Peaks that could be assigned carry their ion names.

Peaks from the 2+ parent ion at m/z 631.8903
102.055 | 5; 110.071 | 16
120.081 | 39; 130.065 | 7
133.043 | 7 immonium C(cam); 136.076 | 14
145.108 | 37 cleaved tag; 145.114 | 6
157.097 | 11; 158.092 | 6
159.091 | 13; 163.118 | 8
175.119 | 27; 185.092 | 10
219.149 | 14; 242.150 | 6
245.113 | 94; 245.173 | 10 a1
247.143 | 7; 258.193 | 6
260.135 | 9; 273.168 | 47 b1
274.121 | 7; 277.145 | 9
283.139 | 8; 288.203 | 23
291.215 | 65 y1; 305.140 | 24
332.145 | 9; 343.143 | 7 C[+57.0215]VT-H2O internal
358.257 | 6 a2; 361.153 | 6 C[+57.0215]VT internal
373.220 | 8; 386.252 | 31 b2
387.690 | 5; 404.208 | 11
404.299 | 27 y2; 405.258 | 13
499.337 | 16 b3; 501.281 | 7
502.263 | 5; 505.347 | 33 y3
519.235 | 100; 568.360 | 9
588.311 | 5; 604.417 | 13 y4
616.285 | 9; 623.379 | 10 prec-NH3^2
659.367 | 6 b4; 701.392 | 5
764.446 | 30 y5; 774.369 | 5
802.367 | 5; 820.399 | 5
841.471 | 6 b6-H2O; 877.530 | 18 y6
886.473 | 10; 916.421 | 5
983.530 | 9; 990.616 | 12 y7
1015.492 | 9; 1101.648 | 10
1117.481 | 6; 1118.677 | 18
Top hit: [+144.1021]-QIIC[+57.0215]VTLK[+144.1021]
Certainty: firm
Competing matches: n/a
Theoretical neutral mass: 1261.7672 Da
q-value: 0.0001
Protein match: Parkin coregulated gene protein homolog (Pacrg, Q9DAK2)
Order taken from the database: none

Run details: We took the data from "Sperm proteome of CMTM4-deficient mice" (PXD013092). Sample organism: Mus musculus. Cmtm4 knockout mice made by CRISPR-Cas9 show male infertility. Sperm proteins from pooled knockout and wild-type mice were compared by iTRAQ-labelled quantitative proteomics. The sample: material: sperm; itraq mix: Cmtm4 knockout and wild type. The digestion used trypsin. MS used: Q Exactive.